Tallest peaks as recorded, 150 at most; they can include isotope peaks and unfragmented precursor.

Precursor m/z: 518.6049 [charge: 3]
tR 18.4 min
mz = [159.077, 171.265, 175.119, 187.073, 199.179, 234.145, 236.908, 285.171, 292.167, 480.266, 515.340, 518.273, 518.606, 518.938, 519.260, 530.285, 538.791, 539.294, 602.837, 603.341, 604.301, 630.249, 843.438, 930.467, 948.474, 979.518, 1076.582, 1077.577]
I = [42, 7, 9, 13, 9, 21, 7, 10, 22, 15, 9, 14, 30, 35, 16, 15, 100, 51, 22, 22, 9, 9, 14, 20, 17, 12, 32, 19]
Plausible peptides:
#1 DAYKPYDRPTLSK	0.99
Mods: none
Mass error: +2.8 ppm
Explained intensity: 76%
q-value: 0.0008
Observed mass: 1552.793 Da
Stretches of unproven order: Y6-T10, S12-K13
Fragment matches:
mz,ion
538.791,y9^2
539.294,y9^2 M+1
159.077,a2
518.938,precursor^3 M+1
1076.582,y9
518.606,precursor^3
292.167,int. YK
602.837,y10^2
603.341,y10^2 M+1
234.145,y2
1077.577,y9 M+1
530.285,y9-17^2
480.266,y12^3
187.073,b2
979.518,y8
604.301,b10^2

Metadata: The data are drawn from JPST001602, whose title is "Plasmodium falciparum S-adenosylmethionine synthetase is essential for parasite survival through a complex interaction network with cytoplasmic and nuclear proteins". Proteins were digested with trypsin. Fragmentation by HCD.